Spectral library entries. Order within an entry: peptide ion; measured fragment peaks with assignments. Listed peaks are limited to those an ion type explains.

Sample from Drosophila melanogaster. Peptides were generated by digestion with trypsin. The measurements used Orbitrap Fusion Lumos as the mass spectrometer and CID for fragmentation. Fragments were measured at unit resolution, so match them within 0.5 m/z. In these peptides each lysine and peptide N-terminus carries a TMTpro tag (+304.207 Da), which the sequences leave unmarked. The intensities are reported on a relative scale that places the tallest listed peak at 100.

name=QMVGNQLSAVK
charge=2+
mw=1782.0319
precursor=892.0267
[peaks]
405.29 = 5 <a1>
433.33 = 31 <b1>
451.39 = 80 <y1>
452.30 = 7 <y1 isotope>
550.46 = 27 <y2>
564.34 = 25 <b2>
621.52 = 25 <y3>
635.41 = 9 <a3>
663.41 = 49 <b3>
664.36 = 4 <b3 isotope>
690.43 = 4 <y4-H2O>
708.54 = 44 <y4>
709.40 = 5 <y4 isotope>
720.39 = 13 <b4>
821.66 = 22 <y5>
834.44 = 19 <b5>
883.30 = 72 <prec-H2O++>
949.63 = 11 <y6>
962.52 = 33 <b6>
1058.60 = 5 <b7-NH3>
1063.71 = 13 <y7>
1075.64 = 48 <b7>
1076.60 = 8 <b7 isotope>
1120.68 = 71 <y8>
1121.74 = 9 <y8 isotope>
1144.71 = 4 <b8-H2O>
1162.61 = 26 <b8>
1163.64 = 5 <b8 isotope>
1215.62 = 14 <b9-H2O>
1219.71 = 26 <y9>
1220.70 = 6 <y9 isotope>
1233.69 = 27 <b9>
1234.69 = 7 <b9 isotope>
1332.75 = 100 <b10>
1350.77 = 38 <y10>
END
Conf.: very high

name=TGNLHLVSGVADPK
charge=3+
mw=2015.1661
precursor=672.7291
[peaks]
414.35 = 14 <b5++>
451.35 = 4 <y1>
470.76 = 21 <b6++>
520.40 = 33 <b7++>
548.39 = 64 <y2>
554.94 = 8 <b8-H2O++>
563.93 = 18 <b8++>
583.50 = 16 <b9-H2O++>
592.37 = 20 <b9++>
642.03 = 49 <b10++>
663.52 = 23 <y3>
664.41 = 3 <y3 isotope>
677.42 = 2 <b11++>
690.42 = 3 <b4>
734.80 = 100 <b12++>
827.43 = 2 <b5>
833.50 = 4 <y5>
890.59 = 10 <y6>
891.59 = 2 <y6 isotope>
940.61 = 2 <b6>
977.59 = 10 <y7>
978.58 = 3 <y7 isotope>
1076.69 = 4 <y8>
END
Conf.: very high